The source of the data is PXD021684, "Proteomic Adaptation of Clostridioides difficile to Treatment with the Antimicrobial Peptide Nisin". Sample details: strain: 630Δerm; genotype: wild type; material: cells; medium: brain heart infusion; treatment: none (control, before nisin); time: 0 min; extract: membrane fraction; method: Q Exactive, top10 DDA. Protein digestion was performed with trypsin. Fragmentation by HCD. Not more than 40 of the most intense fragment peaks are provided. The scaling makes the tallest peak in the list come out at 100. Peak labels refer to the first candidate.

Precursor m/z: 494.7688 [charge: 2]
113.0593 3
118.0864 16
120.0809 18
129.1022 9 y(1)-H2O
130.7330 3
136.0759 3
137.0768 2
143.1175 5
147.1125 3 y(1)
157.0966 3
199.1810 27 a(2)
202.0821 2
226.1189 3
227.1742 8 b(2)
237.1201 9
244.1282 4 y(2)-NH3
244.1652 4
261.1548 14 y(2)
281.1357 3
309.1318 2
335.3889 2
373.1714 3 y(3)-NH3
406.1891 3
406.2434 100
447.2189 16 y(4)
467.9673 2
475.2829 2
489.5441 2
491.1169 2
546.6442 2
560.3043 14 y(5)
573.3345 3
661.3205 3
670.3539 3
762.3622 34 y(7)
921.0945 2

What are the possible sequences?
LLSDIGENK - very high

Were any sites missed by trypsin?
Missed sites: 0.

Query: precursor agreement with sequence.
The mass error is -0.6 ppm, as the calculated m/z is 494.7691.

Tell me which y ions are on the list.
y1, y2, y4, y5 and y7.

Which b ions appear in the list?
b2.